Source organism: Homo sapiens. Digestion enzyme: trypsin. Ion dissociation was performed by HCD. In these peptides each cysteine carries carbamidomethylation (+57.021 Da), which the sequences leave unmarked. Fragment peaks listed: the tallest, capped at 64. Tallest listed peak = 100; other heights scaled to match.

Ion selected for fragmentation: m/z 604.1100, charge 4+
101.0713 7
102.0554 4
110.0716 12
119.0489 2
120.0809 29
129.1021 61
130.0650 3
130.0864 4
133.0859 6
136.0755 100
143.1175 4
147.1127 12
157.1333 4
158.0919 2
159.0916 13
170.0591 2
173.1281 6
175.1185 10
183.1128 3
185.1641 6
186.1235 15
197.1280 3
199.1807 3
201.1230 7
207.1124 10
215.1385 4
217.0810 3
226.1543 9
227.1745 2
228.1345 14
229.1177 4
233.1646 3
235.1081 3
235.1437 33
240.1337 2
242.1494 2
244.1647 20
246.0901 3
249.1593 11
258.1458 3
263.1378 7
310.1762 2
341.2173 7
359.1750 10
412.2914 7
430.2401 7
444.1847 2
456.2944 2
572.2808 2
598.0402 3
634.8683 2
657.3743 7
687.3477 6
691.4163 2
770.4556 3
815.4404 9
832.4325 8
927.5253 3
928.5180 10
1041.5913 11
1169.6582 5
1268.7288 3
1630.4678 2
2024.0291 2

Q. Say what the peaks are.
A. 101.07 Imm-Q, 102.06 Imm-E, 129.10 y1-18, 130.09 y1-17, 136.08 Imm-Y, 147.11 y1, 159.09 Imm-W, 186.12 int. GK, 199.18 int. IL-28, 207.11 y3-17^2, 226.15 y2-18, 227.17 int. IL, 228.13 int. LN, 235.14 a2, 242.15 int. QI, 244.16 y2, 246.09 int. NM, 263.14 b2, 310.18 y7^3, 341.22 int. LVQ, 359.18 int. LNM, 412.29 int. IGKL, 430.24 y3, 444.18 int. QEW, 572.28 int. KQEW, 634.87 y10^2, 687.35 y5, 691.42 y11^2, 770.46 b7-18, 815.44 y6, 928.52 y7, 1041.59 y8, 1169.66 y9, 1268.73 y10

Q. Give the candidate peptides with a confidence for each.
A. VYIGKLNMILVQILKQEWPK
Match probability: 90%
Competing matches: -

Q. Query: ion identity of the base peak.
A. It is Imm-Y at m/z 136.0755: the immonium ion of tyrosine.

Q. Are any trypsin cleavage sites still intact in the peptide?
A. Yes; the enzyme missed 2, after K5 and K15.

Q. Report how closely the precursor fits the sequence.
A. Taking 604.1065 as the calculated m/z, the error equals +5.9 ppm.

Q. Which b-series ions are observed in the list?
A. b2.